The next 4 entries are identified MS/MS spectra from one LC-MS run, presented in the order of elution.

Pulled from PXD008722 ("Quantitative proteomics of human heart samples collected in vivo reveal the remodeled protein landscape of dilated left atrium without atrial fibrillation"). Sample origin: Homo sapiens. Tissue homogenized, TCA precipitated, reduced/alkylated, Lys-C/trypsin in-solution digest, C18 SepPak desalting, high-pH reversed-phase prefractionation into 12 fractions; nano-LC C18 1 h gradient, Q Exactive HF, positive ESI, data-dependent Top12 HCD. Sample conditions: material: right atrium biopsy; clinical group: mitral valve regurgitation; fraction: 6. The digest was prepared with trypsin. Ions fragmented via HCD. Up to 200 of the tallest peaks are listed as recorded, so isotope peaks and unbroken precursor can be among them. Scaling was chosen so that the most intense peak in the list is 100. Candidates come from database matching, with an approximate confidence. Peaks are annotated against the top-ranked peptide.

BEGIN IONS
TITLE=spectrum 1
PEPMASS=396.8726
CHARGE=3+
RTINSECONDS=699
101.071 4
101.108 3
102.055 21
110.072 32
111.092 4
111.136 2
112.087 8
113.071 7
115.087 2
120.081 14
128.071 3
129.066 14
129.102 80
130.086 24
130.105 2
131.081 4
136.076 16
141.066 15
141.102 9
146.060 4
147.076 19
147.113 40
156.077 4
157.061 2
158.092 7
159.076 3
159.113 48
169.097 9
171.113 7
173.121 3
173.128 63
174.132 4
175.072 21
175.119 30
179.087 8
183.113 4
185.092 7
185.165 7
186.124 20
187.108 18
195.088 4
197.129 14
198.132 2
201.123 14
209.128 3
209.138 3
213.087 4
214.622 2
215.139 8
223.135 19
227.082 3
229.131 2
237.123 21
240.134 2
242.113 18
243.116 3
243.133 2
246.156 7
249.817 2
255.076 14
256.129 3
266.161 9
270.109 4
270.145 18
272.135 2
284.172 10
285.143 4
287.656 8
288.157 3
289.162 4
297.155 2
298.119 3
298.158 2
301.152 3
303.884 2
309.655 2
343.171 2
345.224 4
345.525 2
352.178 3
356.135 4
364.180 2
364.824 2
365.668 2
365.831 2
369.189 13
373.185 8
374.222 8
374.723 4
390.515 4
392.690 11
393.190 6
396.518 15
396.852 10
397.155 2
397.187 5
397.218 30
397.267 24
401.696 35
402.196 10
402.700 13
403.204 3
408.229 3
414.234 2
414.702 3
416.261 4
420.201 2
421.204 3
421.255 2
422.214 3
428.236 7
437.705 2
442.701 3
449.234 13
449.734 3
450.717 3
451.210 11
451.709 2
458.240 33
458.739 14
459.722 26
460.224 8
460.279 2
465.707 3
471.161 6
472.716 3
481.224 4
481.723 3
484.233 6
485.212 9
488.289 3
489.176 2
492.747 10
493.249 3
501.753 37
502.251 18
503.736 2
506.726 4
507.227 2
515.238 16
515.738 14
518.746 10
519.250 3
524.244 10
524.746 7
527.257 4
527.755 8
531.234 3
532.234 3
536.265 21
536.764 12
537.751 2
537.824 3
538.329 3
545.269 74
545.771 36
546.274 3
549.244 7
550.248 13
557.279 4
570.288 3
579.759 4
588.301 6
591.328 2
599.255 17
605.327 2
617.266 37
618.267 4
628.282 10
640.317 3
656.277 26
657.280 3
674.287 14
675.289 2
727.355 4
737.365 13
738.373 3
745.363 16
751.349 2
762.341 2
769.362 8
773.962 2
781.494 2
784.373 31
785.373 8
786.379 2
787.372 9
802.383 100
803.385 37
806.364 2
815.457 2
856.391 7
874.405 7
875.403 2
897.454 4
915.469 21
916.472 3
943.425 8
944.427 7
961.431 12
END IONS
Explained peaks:
Imm-K	101.108
Imm-H	110.072
y1-18	129.102
y1-17	130.086
y1-18 iso1	130.105
internal-SS-28	147.076
y1	147.113
internal-SS-18	157.061
a2	159.113
b2-18	169.097
internal-LG	171.113
internal-SL-28	173.128
internal-SL-28 iso1	174.132
internal-SS	175.072
internal-SL-18	183.113
internal-GK	186.124
b2	187.108
internal-SL	201.123
b3-18	256.129
y2-18	266.161
internal-SSL-18	270.145
y2	284.172
internal-SSL	288.157
internal-GKD	301.152
internal-W(diox)H	356.135
y5-18^2+	364.180
y5^2+	373.185
y6-18^2+	392.690
y6-18^2+ iso1	393.190
y6^2+	401.696
y6^2+ iso1	402.196
internal-LGKD	414.234
y7-18^2+	449.234
y7-18^2+ iso1	449.734
y7^2+	458.240
y7^2+ iso1	458.739
internal-DW(diox)H	471.161
y3-18	484.233
y3-17	485.212
y8-18^2+	492.747
y8-18^2+ iso1	493.249
y8^2+	501.753
y8^2+ iso1	502.251
y9-18^2+	536.265
y9-18^2+ iso1	536.764
y9^2+	545.269
y9^2+ iso1	545.771
y9^2+ iso2	546.274
y4-18	599.255
y4	617.266
y4 iso1	618.267
y5-18	727.355
y5	745.363
y6-18	784.373
y6-18 iso1	785.373
y6-18 iso2	786.379
y6	802.383
y6 iso1	803.385
y7-18	897.454
y7	915.469
y7 iso1	916.472
Likeliest peptide: VSSLGKDW(diox)HK (prob. 90%)
Mass error: +2.1 ppm
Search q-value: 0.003
Protein: Cysteine-rich protein 2 (CRIP2, P52943)
Location: 18-27
Neutral mass: 1187.596 Da

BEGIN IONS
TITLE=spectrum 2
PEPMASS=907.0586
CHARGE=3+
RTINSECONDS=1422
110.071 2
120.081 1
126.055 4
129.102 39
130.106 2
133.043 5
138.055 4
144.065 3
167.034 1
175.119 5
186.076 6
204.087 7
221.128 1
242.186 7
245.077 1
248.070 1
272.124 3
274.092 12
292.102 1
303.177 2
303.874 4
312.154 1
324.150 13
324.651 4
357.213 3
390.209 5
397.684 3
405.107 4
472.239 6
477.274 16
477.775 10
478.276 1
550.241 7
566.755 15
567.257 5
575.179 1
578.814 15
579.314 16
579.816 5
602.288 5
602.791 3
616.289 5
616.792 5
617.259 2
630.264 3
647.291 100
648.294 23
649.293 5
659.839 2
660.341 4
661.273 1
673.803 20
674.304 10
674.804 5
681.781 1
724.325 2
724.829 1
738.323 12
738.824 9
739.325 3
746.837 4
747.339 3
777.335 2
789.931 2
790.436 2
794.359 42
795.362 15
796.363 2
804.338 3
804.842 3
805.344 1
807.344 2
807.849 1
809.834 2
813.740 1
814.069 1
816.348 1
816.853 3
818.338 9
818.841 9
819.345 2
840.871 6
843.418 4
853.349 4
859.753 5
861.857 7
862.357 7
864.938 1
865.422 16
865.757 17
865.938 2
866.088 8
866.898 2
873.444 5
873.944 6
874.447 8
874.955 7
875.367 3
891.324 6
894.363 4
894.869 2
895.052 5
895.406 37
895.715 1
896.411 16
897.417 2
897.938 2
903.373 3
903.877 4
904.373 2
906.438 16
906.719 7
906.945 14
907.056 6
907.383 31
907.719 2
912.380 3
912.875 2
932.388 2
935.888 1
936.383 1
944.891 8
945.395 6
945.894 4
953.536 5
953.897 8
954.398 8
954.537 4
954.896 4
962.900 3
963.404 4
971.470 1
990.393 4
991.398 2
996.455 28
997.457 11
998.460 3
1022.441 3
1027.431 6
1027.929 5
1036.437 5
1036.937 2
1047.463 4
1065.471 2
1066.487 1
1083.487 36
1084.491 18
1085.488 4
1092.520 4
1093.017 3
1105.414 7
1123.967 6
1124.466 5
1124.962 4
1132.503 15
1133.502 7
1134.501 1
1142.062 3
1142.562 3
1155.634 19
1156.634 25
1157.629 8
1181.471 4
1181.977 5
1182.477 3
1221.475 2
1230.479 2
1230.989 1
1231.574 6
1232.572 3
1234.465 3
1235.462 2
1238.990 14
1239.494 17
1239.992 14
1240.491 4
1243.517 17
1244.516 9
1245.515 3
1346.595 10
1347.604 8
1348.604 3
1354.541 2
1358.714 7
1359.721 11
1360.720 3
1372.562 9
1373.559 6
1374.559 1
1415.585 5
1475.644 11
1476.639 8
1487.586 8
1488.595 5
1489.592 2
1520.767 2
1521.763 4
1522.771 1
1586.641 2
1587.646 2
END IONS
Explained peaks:
Imm-F	120.081
Imm-C(cam)	133.043
y1	175.119
b2	242.186
internal-DE	245.077
internal-C(cam)S	248.070
y2	303.177
y5^2+	324.150
y5^2+ iso1	324.651
b3	357.213
y3	390.209
y6^2+	397.684
internal-DEC(cam)	405.107
b4	472.239
y4	550.241
b10^2+	566.755
b10^2+ iso1	567.257
b11^2+	616.289
b11^2+ iso1	616.792
y5-17	630.264
y5	647.291
y5 iso1	648.294
y5 iso2	649.293
b12^2+	673.803
b12^2+ iso1	674.304
b12^2+ iso2	674.804
b13^2+	738.323
b13^2+ iso1	738.824
b13^2+ iso2	739.325
y6-17	777.335
y6	794.359
y6 iso1	795.362
y6 iso2	796.363
b14-17^2+	809.834
b14^2+	818.338
b14^2+ iso1	818.841
b14^2+ iso2	819.345
b15-17^2+	853.349
b15^2+	861.857
b15^2+ iso1	862.357
y7	895.406
y7 iso1	896.411
y7 iso2	897.417
b16-18^2+	903.373
b16-18^2+ iso1	903.877
b16-18^2+ iso2	904.373
parent^3+	906.719
parent^3+ iso1	907.056
b16^2+	912.380
b16^2+ iso1	912.875
b17-18^2+	953.897
b17-18^2+ iso1	954.398
b17-18^2+ iso2	954.896
b17^2+	962.900
b17^2+ iso1	963.404
y8	996.455
y8 iso1	997.457
y8 iso2	998.460
b18-18^2+	1027.431
b18-18^2+ iso1	1027.929
b18^2+	1036.437
b18^2+ iso1	1036.937
y9-18	1065.471
y9	1083.487
y9 iso1	1084.491
y9 iso2	1085.488
y19^2+	1123.967
y19^2+ iso1	1124.466
y19^2+ iso2	1124.962
b10	1132.503
b10 iso1	1133.502
b10 iso2	1134.501
y20^2+	1181.471
y20^2+ iso1	1181.977
y20^2+ iso2	1182.477
y21-17^2+	1230.479
y21-17^2+ iso1	1230.989
b11	1231.574
b11 iso1	1232.572
y21^2+	1238.990
y21^2+ iso1	1239.494
y21^2+ iso2	1239.992
y21^2+ iso3	1240.491
y10	1243.517
y10 iso1	1244.516
y10 iso2	1245.515
b12	1346.595
b12 iso1	1347.604
b12 iso2	1348.604
y11-18	1354.541
y11	1372.562
y11 iso1	1373.559
y11 iso2	1374.559
b13	1475.644
b13 iso1	1476.639
y12	1487.586
y12 iso1	1488.595
y12 iso2	1489.592
y13	1586.641
y13 iso1	1587.646
Likeliest peptide: LKDDGRTC(cam)ADVDEC(cam)STTFPC(cam)SQR at M+1 (prob. 98%)
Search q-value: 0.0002
Protein: Prolow-density lipoprotein receptor-related protein 1 (LRP1, Q07954)
Location: 2973-2995
Neutral mass: 2718.154 Da (M+1 peak)

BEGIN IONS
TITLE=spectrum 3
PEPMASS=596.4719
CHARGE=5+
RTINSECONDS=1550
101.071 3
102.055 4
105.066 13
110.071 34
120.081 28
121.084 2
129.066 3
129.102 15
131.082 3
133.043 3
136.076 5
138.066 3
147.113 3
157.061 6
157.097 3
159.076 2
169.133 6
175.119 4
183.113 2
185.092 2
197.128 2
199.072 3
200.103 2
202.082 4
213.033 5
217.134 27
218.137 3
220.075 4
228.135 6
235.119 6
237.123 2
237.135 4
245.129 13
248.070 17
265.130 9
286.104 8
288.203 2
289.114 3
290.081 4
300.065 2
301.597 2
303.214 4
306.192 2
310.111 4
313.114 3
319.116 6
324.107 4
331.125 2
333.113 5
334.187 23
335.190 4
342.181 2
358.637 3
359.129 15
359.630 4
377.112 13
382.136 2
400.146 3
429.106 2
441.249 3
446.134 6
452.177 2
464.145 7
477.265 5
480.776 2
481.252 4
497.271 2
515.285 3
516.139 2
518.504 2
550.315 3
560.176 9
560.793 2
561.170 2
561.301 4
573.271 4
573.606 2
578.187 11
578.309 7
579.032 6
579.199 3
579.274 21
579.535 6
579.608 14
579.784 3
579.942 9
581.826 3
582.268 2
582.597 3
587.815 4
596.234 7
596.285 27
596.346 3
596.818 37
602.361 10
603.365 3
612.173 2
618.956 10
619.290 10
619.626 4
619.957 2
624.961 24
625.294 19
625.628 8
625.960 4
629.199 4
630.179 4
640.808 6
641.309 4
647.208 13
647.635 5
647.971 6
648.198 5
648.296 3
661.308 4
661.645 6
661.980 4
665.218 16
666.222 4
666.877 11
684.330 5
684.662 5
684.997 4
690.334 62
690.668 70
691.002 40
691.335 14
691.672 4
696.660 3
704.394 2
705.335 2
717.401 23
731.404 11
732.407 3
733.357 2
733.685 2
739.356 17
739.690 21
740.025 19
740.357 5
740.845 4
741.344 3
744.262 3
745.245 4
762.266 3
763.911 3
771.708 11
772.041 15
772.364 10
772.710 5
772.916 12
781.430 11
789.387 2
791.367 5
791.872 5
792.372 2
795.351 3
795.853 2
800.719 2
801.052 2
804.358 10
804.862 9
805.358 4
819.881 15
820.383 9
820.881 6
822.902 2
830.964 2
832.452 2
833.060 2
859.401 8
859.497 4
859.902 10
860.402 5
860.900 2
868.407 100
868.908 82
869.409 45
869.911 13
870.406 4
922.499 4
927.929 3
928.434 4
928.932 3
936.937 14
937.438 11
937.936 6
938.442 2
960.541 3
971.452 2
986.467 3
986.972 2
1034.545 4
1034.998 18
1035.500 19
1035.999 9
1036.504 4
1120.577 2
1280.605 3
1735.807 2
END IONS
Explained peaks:
Imm-E	102.055
Imm-H	110.071
Imm-F	120.081
Imm-F iso1	121.084
y1-18	129.102
internal-GT-28	131.082
Imm-C(cam)	133.043
y1	147.113
internal-SP-28	157.097
internal-GT	159.076
internal-PV-28	169.133
internal-SP	185.092
internal-PV	197.128
internal-SN	202.082
internal-PF-28	217.134
internal-PF-28 iso1	218.137
a2	220.075
internal-HP	235.119
internal-VH	237.135
internal-PF	245.129
b2	248.070
internal-SNS	289.114
internal-C(cam)E	290.081
y2	303.214
internal-ESN-18	313.114
internal-ESN	331.125
internal-PVH	334.187
internal-PVH iso1	335.190
internal-PFP	342.181
b3	377.112
internal-PFPV	441.249
b4-18	446.134
b4	464.145
y8^2+	480.776
internal-FPVH	481.252
b5-18	560.176
y9^2+	560.793
b5	578.187
internal-PFPVH	578.309
y15^3+	579.274
y15^3+ iso1	579.608
y15^3+ iso2	579.942
y5	602.361
y5 iso1	603.365
y16^3+	624.961
y16^3+ iso1	625.294
y16^3+ iso2	625.628
y16^3+ iso3	625.960
y10^2+	640.808
y10^2+ iso1	641.309
b6-18	647.208
b6-17	648.198
b6	665.218
b6 iso1	666.222
y18^3+	690.334
y18^3+ iso1	690.668
y18^3+ iso2	691.002
y18^3+ iso3	691.335
y11^2+	705.335
y6	731.404
y6 iso1	732.407
y19^3+	739.356
y19^3+ iso1	739.690
y19^3+ iso2	740.025
y19^3+ iso3	740.357
y12^2+	740.845
y12^2+ iso1	741.344
b7-18	744.262
b7-17	745.245
b7	762.266
y20^3+	771.708
y20^3+ iso1	772.041
y13^2+	791.367
y13^2+ iso1	791.872
y13^2+ iso2	792.372
y21^3+	800.719
y21^3+ iso1	801.052
y14^2+	819.881
y14^2+ iso1	820.383
y14^2+ iso2	820.881
y15-18^2+	859.401
y7	859.497
y15-17^2+	859.902
y15-17^2+ iso1	860.402
y15-17^2+ iso2	860.900
y15^2+	868.407
y15^2+ iso1	868.908
y15^2+ iso2	869.409
y15^2+ iso3	869.911
y16-18^2+	927.929
y16-18^2+ iso1	928.434
y16-18^2+ iso2	928.932
y16^2+	936.937
y16^2+ iso1	937.438
y16^2+ iso2	937.936
y16^2+ iso3	938.442
y8	960.541
y17^2+	986.467
y17^2+ iso1	986.972
y18^2+	1034.998
y18^2+ iso1	1035.500
y18^2+ iso2	1035.999
y18^2+ iso3	1036.504
y9	1120.577
y10	1280.605
y15	1735.807
Likeliest peptide: SC(cam)ESNSPFPVHPGTAEC(cam)C(cam)TKEGLERK at M+1 (prob. 99%)
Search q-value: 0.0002
Protein: Vitamin D-binding protein (GC, P02774)
Location: 95-120
Neutral mass: 2977.323 Da (M+1 peak)

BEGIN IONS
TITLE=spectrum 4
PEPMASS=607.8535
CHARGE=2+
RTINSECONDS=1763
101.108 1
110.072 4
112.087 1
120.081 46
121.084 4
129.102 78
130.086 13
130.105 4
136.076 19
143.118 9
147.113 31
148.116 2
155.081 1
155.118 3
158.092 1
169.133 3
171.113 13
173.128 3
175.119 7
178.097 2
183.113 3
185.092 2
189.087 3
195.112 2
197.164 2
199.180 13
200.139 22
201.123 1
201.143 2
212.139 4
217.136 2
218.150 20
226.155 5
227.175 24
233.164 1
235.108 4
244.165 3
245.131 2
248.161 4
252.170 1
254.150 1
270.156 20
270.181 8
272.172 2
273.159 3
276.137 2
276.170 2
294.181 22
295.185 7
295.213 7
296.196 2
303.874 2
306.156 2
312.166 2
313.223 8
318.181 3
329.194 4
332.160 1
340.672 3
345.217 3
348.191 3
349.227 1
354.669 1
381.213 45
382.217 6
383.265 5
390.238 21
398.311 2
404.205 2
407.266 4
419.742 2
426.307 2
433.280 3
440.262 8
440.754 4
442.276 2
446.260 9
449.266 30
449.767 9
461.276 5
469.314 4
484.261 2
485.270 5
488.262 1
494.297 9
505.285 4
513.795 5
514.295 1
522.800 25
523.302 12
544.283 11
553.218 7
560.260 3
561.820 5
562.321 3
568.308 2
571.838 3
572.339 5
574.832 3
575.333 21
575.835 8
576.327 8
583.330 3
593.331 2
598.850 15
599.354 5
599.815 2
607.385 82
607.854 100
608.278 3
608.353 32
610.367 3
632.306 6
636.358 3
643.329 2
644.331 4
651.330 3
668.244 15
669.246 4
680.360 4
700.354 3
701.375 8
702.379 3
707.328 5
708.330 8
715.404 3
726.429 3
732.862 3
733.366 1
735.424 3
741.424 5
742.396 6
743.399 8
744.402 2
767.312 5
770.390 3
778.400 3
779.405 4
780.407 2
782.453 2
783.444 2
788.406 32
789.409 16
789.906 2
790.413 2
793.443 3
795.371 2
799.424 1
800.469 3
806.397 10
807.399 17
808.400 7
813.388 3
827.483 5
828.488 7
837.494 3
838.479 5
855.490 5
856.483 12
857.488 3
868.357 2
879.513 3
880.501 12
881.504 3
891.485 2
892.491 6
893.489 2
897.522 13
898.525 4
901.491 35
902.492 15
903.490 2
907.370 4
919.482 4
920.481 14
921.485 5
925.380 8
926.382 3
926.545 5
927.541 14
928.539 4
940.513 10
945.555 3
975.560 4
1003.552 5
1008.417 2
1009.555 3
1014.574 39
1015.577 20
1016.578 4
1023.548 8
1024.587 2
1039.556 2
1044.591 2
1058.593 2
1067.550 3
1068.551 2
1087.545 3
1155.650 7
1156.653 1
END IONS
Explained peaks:
Imm-K	101.108
Imm-R-17	112.087
y1-17	158.092
y1	175.119
b2-17	183.113
b2	200.139
b2 iso1	201.143
y2	272.172
b3-18	295.213
b3-17	296.196
y3-17	312.166
b3	313.223
y3	329.194
a4	398.311
b4	426.307
y4	442.276
y10^2+	571.838
y10^2+ iso1	572.339
y6	701.375
y6 iso1	702.379
y7-18	770.390
y7	788.406
y7 iso1	789.409
y7 iso2	790.413
y8	901.491
y8 iso1	902.492
y8 iso2	903.490
y9	1014.574
y9 iso1	1015.577
y9 iso2	1016.578
Likeliest peptide: AKLLSC(cam)VLGPR at M+1 (prob. 90%)
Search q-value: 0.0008
Protein: Phosphatidylserine lipase ABHD16A (ABHD16A, O95870)
Location: 2-12
Neutral mass: 1213.692 Da (M+1 peak)